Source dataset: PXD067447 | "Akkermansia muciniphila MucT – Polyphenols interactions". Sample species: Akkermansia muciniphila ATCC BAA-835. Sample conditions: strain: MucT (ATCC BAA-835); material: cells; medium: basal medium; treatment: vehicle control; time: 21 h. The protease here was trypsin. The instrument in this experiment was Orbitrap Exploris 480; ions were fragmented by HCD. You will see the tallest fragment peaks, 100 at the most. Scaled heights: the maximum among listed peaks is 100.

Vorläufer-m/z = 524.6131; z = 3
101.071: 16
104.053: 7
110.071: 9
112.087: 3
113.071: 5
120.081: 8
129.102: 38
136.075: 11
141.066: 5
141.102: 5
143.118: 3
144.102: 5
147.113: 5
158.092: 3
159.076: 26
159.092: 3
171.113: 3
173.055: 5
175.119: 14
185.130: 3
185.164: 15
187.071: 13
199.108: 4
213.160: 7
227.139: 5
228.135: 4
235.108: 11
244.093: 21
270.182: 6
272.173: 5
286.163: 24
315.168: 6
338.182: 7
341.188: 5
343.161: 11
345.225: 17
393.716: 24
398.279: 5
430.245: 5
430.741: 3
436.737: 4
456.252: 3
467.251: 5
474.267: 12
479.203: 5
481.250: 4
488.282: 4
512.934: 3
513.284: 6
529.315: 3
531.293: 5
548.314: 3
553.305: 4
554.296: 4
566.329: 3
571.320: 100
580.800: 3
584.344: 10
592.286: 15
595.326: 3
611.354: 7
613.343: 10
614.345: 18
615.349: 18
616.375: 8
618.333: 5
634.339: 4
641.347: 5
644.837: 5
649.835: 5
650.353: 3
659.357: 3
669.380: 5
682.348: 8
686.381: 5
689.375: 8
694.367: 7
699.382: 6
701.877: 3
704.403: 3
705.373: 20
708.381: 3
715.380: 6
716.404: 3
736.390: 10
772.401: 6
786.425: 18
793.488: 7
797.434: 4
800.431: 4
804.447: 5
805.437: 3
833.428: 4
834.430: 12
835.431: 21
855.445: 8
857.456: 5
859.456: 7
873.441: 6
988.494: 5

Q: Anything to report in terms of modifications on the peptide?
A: No modifications to list.

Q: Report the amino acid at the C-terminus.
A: R (arginine).

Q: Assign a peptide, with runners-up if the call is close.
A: DAGVKIMGTQPEGIR
Match confidence: 99%

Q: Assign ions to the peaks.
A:
175.119	y1 +R
345.225	y3 +GI
474.267	y4 +E
571.320	y5 +P
286.163	y5(2+)
699.382	y6 +Q
800.431	y7 +T
857.456	y8 +G
988.494	y9 +M
187.071	b2 +DA
244.093	b3 +G
343.161	b4 +V
584.344	b6 +KI
715.380	b7 +M
772.401	b8 +G
873.441	b9 +T
158.092	y1-17
456.252	y4-18
553.305	y5-18
554.296	y5-17
682.348	y6-17
341.188	y6-18(2+)
566.329	b6-18
855.445	b9-18
159.076	a2
315.168	a4
143.118	int GI-28
171.113	int GI
228.135	int AGV
398.279	int GVKI
101.071	imm. Q
104.053	imm. M
112.087	imm. R-17

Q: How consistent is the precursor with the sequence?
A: The computed m/z is 524.6119; the error is therefore +2.4 ppm.